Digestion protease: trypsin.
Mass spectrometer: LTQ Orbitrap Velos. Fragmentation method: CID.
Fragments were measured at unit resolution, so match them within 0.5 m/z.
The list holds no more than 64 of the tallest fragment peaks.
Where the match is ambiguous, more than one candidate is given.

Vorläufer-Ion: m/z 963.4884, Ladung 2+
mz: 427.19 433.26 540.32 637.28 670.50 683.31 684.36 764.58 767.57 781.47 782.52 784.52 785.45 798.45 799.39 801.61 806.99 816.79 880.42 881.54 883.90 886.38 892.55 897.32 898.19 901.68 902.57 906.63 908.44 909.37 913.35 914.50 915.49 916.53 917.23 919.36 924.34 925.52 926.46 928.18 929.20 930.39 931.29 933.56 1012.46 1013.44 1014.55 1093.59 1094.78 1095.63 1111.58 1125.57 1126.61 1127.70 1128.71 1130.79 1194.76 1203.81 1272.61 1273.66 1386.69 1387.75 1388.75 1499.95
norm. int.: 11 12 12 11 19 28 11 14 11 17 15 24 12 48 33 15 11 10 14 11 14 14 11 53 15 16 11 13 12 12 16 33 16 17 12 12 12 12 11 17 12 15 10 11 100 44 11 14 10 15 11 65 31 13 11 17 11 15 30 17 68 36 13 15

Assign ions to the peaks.
433.26: y(4), 683.31: y(6) +SY, 798.45: y(7) +D, 897.32: y(8) +V, 1012.46: y(9) +D, 1125.57: y(10) +I, 1272.61: y(11) +F, 1386.69: y(12) +N, 928.18: y(16)^2, 427.19: b(4), 540.32: b(5) +I, 914.50: b(8) +NFI, 880.42: y(8)-NH3, 1111.58: b(10)-NH3, 637.28: b(6)-NH3 or y(11)^2, 684.36: y(6) M+1, 898.19: y(8) M+1, 915.49: b(8) M+1, 1013.44: y(9) M+1, 1126.61: y(10) M+1, 1273.66: y(11) M+1, 1387.75: y(12) M+1

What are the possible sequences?
ALNQINFIDVDSYGQTK
Assignment confidence: 99%

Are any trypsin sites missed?
None.

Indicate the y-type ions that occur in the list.
y4, y6, y7, y8, y9, y10, y11, y12 and y16.